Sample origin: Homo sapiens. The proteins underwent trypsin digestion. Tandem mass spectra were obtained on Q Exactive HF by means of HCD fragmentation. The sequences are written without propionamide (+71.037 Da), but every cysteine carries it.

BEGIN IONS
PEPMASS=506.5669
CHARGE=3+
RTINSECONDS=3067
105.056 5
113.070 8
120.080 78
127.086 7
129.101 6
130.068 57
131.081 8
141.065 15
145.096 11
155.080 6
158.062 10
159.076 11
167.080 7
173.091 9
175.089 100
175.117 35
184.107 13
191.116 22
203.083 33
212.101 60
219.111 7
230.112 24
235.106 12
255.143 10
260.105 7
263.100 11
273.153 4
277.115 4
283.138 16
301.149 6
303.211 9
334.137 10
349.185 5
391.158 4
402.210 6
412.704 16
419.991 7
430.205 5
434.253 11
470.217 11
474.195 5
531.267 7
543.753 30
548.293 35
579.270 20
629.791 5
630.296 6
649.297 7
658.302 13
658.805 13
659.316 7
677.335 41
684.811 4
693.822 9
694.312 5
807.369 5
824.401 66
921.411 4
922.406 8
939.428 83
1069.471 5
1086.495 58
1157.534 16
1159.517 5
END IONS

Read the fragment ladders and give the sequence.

In neutral form, the 3+ precursor at m/z 506.5669 has a mass of 1516.679 Da.

Take water plus a proton (19.018) as the start and read the y series from the C-terminus:
y1 175.117: +156.099 = R
y2 303.211: +128.094 = K
y3 434.253: +131.042 = M
y4 548.293: +114.040 = N
y5 677.335: +129.042 = E
y6 824.401: +147.066 = F
y7 939.428: +115.027 = D
y8 1086.495: +147.067 = F
y9 1157.534: +71.039 = A
Last y ion to MH+: 360.15 = a gap that this step does not resolve

b series, N-terminal residue first, counted from a proton (1.007):
b2 203.083: +202.076 = a gap that may be A + M, or D + S, or T + T (this step gives no order)
b3 260.105: +57.022 = G

Given the precursor mass, the b ion at 260.105 and the y ion at 1157.534 break bonds that are 101.05 apart: T

What the steps support is <202.076>GTAFDFENMKR; they leave the rest open.

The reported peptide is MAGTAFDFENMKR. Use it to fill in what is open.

MA accounts for the 202.076 gap (calc. 202.078).
Total: 1516.680 Da calculated, 1516.679 Da from the precursor.

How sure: 0.99
Marked peaks: 120.080 is F immonium, 131.081 is GT-CO internal, 141.065 is GT-H2O internal, 145.096 is TA-CO internal, 155.080 is TA-H2O internal, 159.076 is GT internal, 173.091 is TA internal, 175.089 is a2, 175.117 is y1, 191.116 is AF-CO internal, 203.083 is b2, 212.101 is AGT-H2O internal, 219.111 is AF internal, 230.112 is AGT internal, 235.106 is FD-CO internal, 260.105 is b3, 263.100 is FD internal, 277.115 is FE internal, 301.149 is AGTA internal, 303.211 is y2, 334.137 is AFD internal, 391.158 is FEN internal, 412.704 is y6^2, 434.253 is y3, 470.217 is y7^2, 531.267 is y4-NH3, 543.753 is y8^2, 548.293 is y4, 579.270 is y9^2, 629.791 is y10^2, 630.296 is y10^2+i, 649.297 is y11-H2O^2, 658.302 is y11^2, 658.805 is y11^2+i, 677.335 is y5, 684.811 is y12-H2O^2, 693.822 is y12^2, 807.369 is y6-NH3, 824.401 is y6, 921.411 is y7-H2O, 922.406 is y7-NH3, 939.428 is y7, 1069.471 is y8-NH3, 1086.495 is y8, 1157.534 is y9